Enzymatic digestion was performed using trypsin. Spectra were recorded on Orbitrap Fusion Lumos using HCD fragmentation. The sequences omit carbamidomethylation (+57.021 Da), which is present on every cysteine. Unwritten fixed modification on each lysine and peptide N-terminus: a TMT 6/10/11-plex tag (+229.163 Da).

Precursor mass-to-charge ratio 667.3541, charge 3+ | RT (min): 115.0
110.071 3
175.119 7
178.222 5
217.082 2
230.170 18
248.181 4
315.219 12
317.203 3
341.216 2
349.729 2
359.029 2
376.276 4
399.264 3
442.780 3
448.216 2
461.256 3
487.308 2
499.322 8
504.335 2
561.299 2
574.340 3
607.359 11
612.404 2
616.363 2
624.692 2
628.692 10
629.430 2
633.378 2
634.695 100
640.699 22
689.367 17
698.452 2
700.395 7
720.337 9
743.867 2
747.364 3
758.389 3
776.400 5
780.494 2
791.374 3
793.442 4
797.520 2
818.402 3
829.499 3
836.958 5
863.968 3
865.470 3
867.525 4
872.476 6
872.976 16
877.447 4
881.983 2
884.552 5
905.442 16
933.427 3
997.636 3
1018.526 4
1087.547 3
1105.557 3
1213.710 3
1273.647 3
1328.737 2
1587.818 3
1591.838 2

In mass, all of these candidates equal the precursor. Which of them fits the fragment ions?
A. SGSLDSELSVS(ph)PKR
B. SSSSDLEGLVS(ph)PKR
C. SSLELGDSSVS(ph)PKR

Select A (SGSLDSELSVS(ph)PKR).

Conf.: 99%
Fragment assignments:
175.119  y1+
217.082  internal SE
230.170  intact tag
315.219  y3++
317.203  b1+
349.729  y4-H3PO4++
399.264  y5-H3PO4++
442.780  y6-H3PO4++
461.256  b3+
499.322  y7-H3PO4++
574.340  b4+
607.359  y9-H3PO4++
612.404  y3-NH3+
629.430  y3+
634.695  precursor-H3PO4+++
689.367  b5+
698.452  y4-H3PO4+
758.389  b6-H2O+
776.400  b6+
793.442  y13-H3PO4++
797.520  y5-H3PO4+
877.447  a7+
884.552  y6-H3PO4+
905.442  b7+
997.636  y7-H3PO4+
1018.526  b8+
1087.547  b9-H2O+
1105.557  b9+
1213.710  y9-H3PO4+
1273.647  b11-H3PO4+
1328.737  y10-H3PO4+